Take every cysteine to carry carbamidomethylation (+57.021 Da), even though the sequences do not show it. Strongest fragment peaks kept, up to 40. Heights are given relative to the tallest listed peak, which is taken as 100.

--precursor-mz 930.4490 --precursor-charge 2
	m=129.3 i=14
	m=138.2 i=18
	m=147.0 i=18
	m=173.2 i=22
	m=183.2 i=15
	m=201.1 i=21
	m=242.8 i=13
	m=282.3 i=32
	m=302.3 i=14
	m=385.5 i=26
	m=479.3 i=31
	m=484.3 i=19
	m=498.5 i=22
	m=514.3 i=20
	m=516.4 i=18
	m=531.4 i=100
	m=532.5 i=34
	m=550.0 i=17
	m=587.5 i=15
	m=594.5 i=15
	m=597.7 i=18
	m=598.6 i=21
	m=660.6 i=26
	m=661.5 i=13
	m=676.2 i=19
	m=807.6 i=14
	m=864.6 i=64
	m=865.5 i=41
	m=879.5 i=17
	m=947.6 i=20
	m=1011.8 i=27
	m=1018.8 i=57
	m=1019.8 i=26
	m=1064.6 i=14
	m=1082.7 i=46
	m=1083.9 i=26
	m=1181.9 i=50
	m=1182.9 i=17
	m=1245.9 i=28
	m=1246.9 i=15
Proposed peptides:
1. VTVSDLYAM[Oxidation]GFEPSATR 0.99
Modifications: oxidation on M9
Formula: C81H126N20O28S
Error: +3.4 ppm
Bonds covered: 8 of 16
Measured neutral mass: 1858.883 Da
Residues whose order the peaks leave open: V1-T2, V3-L6, P13-R17
Explained peaks: y5 (531.4) | y6 (660.6) | y7 (807.6) | y8 (864.6) | y9 (1011.8) | y10 (1082.7) | y11 (1245.9) | b2 (201.1) | y5-NH3 (514.3) | b2-H2O (183.2) | b3-H2O (282.3) | b5-H2O (484.3) | b6-H2O (597.7) | a2 (173.2) | a6 (587.5) | y5 iso1 (532.5) | y6 iso1 (661.5) | y8 iso1 (865.5) | y10 iso1 (1083.9) | y11 iso1 (1246.9)

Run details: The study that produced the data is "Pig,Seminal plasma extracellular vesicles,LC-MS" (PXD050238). The sample under study is from Sus scrofa domesticus. Sample conditions: strain: Yorkshire; material: seminal plasma extracellular vesicles; extract: ultracentrifugation-isolated vesicles, urea lysis, FASP trypsin digest. Digestion enzyme: trypsin. Which instrument and fragmentation? Orbitrap Fusion and HCD. Fragment m/z values are accurate only to about 0.5.